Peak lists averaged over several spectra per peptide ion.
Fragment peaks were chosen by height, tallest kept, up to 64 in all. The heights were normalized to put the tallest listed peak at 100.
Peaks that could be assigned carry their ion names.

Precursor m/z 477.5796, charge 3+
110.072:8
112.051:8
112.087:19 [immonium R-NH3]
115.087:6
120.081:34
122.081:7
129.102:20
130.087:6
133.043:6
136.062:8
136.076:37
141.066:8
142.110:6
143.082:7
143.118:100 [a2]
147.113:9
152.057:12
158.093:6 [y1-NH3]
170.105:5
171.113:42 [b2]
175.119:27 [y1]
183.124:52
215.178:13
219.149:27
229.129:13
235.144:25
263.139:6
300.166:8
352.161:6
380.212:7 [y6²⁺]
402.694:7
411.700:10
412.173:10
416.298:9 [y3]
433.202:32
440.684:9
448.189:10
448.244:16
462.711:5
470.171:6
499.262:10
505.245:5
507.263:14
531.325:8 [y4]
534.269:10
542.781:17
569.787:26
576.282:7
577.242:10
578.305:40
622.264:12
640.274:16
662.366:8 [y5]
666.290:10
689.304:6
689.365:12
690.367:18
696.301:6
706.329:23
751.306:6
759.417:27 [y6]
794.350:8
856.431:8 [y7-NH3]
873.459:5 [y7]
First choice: AVAAGM(+57.02)NPMDLKR
Chance of being right: 0.95
Alternative assignments: none found
Monoisotopic mass: 1429.7170 Da | Bonds covered: 7 of 12 | Order taken from the database: A1-V2, A3-M6, L11-K12

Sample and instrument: Derived from Escherichia coli. Fragmentation | HCD.